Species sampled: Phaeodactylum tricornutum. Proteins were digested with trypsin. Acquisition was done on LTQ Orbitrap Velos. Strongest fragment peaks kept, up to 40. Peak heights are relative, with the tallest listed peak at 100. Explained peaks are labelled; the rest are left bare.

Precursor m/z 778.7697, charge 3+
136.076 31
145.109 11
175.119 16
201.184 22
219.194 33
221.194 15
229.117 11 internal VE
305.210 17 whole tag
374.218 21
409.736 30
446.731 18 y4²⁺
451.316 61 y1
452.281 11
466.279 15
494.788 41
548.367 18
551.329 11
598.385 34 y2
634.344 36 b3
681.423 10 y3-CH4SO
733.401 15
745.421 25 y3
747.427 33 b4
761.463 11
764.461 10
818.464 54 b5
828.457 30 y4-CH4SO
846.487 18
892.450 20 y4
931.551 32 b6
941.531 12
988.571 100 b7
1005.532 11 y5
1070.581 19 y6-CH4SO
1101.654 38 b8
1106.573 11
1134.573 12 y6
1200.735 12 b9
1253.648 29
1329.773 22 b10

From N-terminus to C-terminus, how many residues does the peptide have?
15 residues in total.

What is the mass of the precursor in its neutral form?
2333.287 Da, found by subtracting 1.00728 from the m/z and multiplying the difference by 3.

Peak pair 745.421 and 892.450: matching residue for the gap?
The interval measures 147.029 and matches methionine (M) with oxidation, residue mass 147.035.

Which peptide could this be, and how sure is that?
1. [iTRAQ8plex]-NSQIALGLVEIM[Oxidation]M[Oxidation]FK[iTRAQ8plex] - almost certain, 99%